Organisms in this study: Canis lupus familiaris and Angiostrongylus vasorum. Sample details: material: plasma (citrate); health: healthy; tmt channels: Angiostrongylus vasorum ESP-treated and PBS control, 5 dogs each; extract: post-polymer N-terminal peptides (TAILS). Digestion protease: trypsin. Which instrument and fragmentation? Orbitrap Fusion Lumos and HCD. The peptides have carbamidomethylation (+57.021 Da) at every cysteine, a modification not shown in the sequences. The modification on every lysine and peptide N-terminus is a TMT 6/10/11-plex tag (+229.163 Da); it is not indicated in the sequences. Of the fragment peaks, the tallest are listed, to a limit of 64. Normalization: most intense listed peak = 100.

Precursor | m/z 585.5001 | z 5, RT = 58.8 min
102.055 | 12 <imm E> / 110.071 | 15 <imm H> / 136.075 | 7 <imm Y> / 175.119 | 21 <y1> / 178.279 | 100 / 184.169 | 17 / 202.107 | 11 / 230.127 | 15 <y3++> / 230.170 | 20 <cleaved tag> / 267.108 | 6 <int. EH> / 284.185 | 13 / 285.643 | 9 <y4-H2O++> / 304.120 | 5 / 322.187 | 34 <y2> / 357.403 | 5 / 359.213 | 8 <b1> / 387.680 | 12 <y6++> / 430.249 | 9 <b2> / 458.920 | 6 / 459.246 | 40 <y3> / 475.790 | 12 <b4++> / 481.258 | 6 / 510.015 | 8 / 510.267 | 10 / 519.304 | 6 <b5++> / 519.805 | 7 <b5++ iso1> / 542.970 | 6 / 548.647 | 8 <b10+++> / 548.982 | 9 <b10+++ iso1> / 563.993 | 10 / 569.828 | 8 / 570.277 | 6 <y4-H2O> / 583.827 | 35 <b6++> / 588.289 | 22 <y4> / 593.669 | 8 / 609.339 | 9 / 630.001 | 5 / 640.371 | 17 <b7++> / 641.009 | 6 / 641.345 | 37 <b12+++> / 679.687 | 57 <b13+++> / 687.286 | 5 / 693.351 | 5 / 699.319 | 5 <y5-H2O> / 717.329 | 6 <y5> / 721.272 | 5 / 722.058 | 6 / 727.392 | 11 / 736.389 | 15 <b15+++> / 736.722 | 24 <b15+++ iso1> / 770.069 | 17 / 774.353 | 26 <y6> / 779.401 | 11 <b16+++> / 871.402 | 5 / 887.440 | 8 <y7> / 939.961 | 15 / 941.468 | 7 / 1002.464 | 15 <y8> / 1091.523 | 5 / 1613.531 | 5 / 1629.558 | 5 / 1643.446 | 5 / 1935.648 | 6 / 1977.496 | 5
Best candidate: EAYKSEIAHRYN[+0.9840]DLGEEHFR 0.90
Calculated monoisotopic mass: 2922.4666 Da
Precursor mass error: -0.9 ppm
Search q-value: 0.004
Protein: Albumin (ALB, P49822)
Location: 25-44
Observed mass: 2922.464 Da
Order not fixed by the main ion series: Y3-K4, A8-R10, Y11-N12